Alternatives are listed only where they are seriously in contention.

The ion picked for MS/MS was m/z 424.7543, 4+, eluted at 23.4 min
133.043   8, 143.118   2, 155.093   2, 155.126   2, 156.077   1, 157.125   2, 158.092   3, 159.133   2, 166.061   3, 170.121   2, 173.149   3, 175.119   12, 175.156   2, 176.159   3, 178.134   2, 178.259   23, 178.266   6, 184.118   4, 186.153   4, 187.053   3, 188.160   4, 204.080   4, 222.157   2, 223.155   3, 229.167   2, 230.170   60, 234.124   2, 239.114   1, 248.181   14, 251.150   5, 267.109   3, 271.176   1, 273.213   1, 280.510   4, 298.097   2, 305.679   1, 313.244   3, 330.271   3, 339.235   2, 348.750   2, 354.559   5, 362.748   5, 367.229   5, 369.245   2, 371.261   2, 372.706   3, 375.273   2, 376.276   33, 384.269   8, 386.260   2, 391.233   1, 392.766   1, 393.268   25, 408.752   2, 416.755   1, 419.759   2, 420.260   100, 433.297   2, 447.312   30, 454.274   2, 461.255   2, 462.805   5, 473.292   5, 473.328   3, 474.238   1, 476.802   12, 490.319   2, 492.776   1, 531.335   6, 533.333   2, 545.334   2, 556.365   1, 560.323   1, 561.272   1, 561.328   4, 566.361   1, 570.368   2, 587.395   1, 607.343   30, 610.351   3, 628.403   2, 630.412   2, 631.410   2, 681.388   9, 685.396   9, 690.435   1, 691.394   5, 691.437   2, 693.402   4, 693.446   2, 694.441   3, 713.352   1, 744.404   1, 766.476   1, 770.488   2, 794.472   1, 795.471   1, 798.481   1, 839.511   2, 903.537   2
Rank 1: (tmt)-HK(tmt)DLHC(cam)AK(tmt)
Certainty: 99%
Not ruled out: n/a
PTMs: a TMT 6/10/11-plex tag on the N-terminus, a TMT 6/10/11-plex tag on K2, carbamidomethylation on C6 and a TMT 6/10/11-plex tag on K8
Formula: C66[13C]12H129N18[15N]3O18S
Calculated mass: 1694.9859 Da
Mass error: +1.3 ppm
Matched intensity: 54%
Bonds covered: 7 of 7
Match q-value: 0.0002
Ion assignments: 376.276 is y1 +K(tmt); 447.312 is y2 +A; 607.343 is y3 +C(cam); 744.404 is y4 +H; 372.706 is y4^2; 367.229 is b1 +(tmt)-H; 184.118 is b1^2; 362.748 is b2^2 +K(tmt); 839.511 is b3 +D; 420.260 is b3^2; 280.510 is b3^3; 476.802 is b4^2 +L; 545.334 is b5^2 +H; 339.235 is a1; 223.155 is int LH-CO; 251.150 is int LH; 298.097 is int HC(cam); 473.292 is int K(tmt)D; 133.043 is C(cam) immonium; 230.170 is tag ion

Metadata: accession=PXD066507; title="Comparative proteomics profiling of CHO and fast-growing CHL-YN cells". The sample comes from Cricetulus griseus. Sample conditions: tmt channels: CHO-K1-IgG cells, CHL-YN-IgG cells, lung tissue (triplicates); fraction: 12. Digestion enzyme: trypsin. Precursors were fragmented using HCD; instrument: Orbitrap Fusion Lumos.